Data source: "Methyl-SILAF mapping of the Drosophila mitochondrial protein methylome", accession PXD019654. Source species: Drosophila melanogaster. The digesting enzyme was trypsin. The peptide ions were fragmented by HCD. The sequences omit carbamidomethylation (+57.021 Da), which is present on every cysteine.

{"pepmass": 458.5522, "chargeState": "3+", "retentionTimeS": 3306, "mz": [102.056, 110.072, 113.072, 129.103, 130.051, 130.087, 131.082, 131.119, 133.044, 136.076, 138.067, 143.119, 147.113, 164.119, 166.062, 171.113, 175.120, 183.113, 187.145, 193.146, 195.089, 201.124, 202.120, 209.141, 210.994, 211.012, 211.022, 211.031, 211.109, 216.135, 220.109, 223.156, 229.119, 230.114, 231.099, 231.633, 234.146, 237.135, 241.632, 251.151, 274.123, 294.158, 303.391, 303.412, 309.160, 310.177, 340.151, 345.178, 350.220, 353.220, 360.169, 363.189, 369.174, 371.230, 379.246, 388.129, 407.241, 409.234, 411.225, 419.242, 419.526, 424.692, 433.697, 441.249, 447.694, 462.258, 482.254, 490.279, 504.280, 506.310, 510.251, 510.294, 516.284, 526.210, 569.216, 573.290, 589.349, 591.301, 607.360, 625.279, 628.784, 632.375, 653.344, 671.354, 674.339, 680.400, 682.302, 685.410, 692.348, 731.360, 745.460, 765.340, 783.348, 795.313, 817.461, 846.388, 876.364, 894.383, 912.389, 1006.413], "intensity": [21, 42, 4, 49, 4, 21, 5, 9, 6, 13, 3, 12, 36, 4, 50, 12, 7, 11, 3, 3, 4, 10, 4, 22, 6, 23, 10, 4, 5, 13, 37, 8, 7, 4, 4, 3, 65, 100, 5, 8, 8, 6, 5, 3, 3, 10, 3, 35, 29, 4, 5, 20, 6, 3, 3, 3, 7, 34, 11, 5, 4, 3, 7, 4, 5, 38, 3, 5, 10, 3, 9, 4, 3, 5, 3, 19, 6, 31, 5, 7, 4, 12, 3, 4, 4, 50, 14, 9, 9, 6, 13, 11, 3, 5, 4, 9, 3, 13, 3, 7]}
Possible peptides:
* VHICDGTEVESK (99%)
Chemical formula: C56H92N16O22S
Calculated monoisotopic mass: 1372.6293 Da
Order not fixed by the main ion series: V1-H2
Identified fragments:
immonium E 102.06
immonium H 110.07
y_1-18 129.10
y_1-17 130.09
immonium C(cam) 133.04
y_1 147.11
int EV-28 201.12
a_2 209.14
int EV-18 211.11
y_2-18 216.14
int HI-28 223.16
int EV 229.12
int TE 231.10
y_4^2 231.63
y_2 234.15
b_2 237.14
int HI 251.15
int IC 274.12
y_3-18 345.18
b_3 350.22
y_3 363.19
b_8-18^2 447.69
y_4 462.26
a_4 482.25
b_4 510.25
int HICD 526.21
y_5-18 573.29
y_5 591.30
b_5 625.28
y_11-18^2 628.78
y_6-18 674.34
b_6 682.30
y_6 692.35
y_7-18 731.36
b_7-18 765.34
b_7 783.35
y_8-18 846.39
b_8-18 894.38
b_8 912.39
y_9-18 1006.41
Probably co-isolated: VHGIVTYK [z=2] - b_3 294.16, y_2 310.18, b_4 407.24, y_3 411.23, b_5 506.31, y_4 510.29, b_6 607.36, y_6 680.40, y_7 817.46